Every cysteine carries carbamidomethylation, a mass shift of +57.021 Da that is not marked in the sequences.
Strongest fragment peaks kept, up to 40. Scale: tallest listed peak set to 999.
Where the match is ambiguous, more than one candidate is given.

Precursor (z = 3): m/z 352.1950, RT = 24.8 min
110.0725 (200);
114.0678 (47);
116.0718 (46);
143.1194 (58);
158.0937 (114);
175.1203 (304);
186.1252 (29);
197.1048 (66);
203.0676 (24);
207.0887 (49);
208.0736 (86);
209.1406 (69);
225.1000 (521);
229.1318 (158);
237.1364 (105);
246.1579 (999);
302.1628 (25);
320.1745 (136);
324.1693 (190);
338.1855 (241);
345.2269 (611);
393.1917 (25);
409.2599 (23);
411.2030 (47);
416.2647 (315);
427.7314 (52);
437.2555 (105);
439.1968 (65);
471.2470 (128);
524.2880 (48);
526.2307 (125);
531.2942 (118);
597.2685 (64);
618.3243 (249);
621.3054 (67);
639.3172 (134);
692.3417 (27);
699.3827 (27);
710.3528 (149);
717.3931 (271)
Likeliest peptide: LSHVSDAVAR, almost certain, 99%
Theoretical neutral mass: 1053.5567 Da
Precursor mass error: +6.1 ppm
Matched intensity: 92%
Bond coverage: 9 of 9
Protein's organism: Homo sapiens
Neutral mass: 1053.563 Da
Order taken from the database: none
Peak labels: immonium H 110.07, y1-NH3 158.09, y1 175.12, internal-SH-CO 197.10, internal-SD 203.07, internal-SH-H2O 207.09, internal-HV-CO 209.14, internal-SH 225.10, y2-NH3 229.13, internal-HV 237.14, y2 246.16, b3-H2O 320.17, internal-SHV 324.17, b3 338.19, y3 345.23, a4 409.26, internal-SHVS 411.20, y4 416.26, y8++ 427.73, b4 437.26, internal-HVSD 439.20, y9++ 471.25, b5 524.29, y5 531.29, y6 618.32, b6-H2O 621.31, b6 639.32, b7-H2O 692.34, y7-H2O 699.38, b7 710.35, y7 717.39

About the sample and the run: Taxonomy: Homo sapiens. Peptide fragmentation: HCD.